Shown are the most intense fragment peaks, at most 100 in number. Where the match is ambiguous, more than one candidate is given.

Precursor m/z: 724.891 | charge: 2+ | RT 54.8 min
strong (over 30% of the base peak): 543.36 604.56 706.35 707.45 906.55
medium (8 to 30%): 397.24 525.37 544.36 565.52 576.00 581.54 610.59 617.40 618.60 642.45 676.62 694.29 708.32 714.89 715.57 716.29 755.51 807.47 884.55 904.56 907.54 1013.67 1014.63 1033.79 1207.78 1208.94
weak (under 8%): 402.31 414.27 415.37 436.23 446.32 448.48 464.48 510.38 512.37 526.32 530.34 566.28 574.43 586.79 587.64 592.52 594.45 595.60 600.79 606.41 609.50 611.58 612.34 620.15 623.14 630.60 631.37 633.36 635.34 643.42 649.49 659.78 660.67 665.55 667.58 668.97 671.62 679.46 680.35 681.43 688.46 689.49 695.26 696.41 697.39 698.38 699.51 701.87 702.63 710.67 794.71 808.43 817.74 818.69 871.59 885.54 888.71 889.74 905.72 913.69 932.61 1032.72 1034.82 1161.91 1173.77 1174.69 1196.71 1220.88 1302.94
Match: LQGHEEIVPGLEK
Confidence in the match: 99%
Calculated mass: 1447.7671 Da; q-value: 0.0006; Observed mass: 1447.767 Da; Specificity: one end was not made by the enzyme; Residues the ladder does not order: L1-Q2, G10-L11, E12-K13
Peaks accounted for:
446.32 y4
543.36 y5
642.45 y6
755.51 y7
884.55 y8
1013.67 y9
576.00 y10 2+
1207.78 y11
604.56 y11 2+
436.23 b4
565.52 b5
694.29 b6
807.47 b7
906.55 b8
1173.77 b11
525.37 y5-H2O
716.29 parent-H2O 2+
544.36 y5 isotope
643.42 y6 isotope
695.26 b6 isotope
808.43 b7 isotope
885.54 y8 isotope
907.54 b8 isotope
1014.63 y9 isotope
1174.69 b11 isotope
1208.94 y11 isotope

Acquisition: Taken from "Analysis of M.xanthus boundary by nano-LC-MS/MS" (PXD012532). Biological source: Myxococcus xanthus DK 1622. Sample details: strain: DK1622; material: colony cells from interaction zone; medium: CTT agar (1.5%); pairing: wild type with wild type (non-boundary); genotype: wild type. The proteins had been digested by trypsin. Instrument: LTQ Orbitrap Velos; fragmentation: CID. The fragment scans are low resolution (about ±0.5 m/z).